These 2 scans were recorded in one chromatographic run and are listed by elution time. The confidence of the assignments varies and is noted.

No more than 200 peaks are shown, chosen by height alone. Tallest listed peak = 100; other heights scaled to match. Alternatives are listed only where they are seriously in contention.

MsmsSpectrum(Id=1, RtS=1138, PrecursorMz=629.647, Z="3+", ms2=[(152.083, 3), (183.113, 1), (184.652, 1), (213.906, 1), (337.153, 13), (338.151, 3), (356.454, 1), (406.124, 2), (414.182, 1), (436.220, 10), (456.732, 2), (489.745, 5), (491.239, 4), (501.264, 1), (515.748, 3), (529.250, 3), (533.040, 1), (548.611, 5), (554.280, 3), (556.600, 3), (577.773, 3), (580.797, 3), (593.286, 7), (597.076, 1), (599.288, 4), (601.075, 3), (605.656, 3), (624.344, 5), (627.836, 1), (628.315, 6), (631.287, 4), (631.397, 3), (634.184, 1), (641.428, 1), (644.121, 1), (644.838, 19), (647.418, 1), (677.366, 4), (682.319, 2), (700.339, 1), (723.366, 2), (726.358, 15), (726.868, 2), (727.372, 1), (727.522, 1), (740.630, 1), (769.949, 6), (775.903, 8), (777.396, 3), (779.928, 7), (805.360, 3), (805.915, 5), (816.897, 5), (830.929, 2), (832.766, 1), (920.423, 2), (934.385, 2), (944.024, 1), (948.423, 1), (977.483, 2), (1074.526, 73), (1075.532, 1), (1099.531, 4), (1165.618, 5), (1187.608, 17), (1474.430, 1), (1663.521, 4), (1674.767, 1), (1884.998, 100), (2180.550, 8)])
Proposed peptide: [-18.0106]-EPQVYTLPPSREEMTK
Match confidence: less likely
Not ruled out: none close
Peak assignments:
977.483,y8
1074.526,y9
1187.608,y10
644.838,y11(2+)
726.358,y12(2+)
775.903,y13(2+)
337.153,b3
436.220,b4
599.288,b5
700.339,b6
529.250,y9-17(2+)
830.929,y14-18(2+)
682.319,b6-18
1075.532,y9+i

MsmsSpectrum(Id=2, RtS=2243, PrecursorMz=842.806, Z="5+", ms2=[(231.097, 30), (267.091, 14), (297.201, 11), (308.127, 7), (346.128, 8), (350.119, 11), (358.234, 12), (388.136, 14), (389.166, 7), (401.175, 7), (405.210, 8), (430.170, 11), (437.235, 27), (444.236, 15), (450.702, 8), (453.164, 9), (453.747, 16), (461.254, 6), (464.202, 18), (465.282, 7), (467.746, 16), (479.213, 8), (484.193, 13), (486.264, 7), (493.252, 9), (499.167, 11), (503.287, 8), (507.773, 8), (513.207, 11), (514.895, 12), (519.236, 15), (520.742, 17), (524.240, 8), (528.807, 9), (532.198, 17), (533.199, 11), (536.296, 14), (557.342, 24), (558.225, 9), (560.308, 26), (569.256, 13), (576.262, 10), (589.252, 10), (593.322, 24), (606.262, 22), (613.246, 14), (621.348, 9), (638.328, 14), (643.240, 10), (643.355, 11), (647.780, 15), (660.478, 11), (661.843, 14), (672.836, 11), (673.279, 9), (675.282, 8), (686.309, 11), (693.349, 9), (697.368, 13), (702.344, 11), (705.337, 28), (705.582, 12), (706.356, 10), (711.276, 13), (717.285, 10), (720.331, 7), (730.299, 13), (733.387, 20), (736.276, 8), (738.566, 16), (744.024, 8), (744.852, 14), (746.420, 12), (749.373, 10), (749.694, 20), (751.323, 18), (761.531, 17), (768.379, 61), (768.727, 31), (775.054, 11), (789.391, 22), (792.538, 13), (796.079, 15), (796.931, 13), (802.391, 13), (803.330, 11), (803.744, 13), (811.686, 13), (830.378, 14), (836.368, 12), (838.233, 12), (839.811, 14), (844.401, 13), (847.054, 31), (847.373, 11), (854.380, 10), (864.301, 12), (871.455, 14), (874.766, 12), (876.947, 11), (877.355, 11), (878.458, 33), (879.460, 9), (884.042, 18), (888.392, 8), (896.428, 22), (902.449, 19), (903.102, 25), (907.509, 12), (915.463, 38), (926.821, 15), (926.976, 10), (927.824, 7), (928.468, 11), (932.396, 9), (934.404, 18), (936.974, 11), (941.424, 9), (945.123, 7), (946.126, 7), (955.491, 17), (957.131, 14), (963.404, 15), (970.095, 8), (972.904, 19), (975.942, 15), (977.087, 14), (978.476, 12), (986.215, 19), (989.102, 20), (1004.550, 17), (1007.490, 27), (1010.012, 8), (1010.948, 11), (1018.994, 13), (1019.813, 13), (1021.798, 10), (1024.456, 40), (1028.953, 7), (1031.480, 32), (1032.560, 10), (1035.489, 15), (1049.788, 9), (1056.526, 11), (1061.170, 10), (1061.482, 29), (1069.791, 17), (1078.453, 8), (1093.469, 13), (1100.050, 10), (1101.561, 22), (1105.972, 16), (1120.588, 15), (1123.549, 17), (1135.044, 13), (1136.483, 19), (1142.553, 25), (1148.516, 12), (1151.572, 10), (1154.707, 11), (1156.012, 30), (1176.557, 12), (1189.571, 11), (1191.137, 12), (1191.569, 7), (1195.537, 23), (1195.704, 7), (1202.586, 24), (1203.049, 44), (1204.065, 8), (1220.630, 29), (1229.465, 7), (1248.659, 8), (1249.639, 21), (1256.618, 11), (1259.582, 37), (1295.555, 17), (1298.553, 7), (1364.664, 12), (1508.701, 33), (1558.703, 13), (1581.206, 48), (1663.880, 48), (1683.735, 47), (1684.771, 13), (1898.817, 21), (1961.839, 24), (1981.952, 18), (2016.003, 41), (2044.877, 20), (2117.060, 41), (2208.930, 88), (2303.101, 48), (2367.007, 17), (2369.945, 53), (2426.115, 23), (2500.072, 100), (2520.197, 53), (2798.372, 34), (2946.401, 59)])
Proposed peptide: YFAHSILTVSEEEWNTGETYTC[+57.0215]VVAHEALPN[+0.9840]RVTER
Match confidence: more likely than not
Not ruled out: none close
Peak assignments:
405.210,y3
593.322,y10(2+)
661.843,y11(2+)
697.368,y12(2+)
926.976,y16(2+)
2016.003,y17
2117.060,y18
706.356,y18(3+)
1123.549,y19(2+)
749.373,y19(3+)
2303.101,y20
768.379,y20(3+)
1202.586,y21(2+)
1259.582,y22(2+)
945.123,y24(3+)
519.236,b4
606.262,b5
1032.560,b9
486.264,y4-18
643.355,y5-17
1581.206,y27-17(2+)
915.463,b8-18
507.773,b9-18(2+)
1101.561,b10-18
744.852,b13-18(2+)

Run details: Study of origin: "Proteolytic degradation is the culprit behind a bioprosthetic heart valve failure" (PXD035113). organism=Homo sapiens. The study asks which factors drive structural valve deterioration of bioprosthetic heart valves fixed with ethylene glycol diglycidyl ether (EGDE) instead of glutaraldehyde. Proteomes of EGDE-treated bioprosthetic valves explanted because of structural valve deterioration were compared with native aortic valves excised for calcific aortic valve disease. enzyme=trypsin. Analysis was carried out on maXis.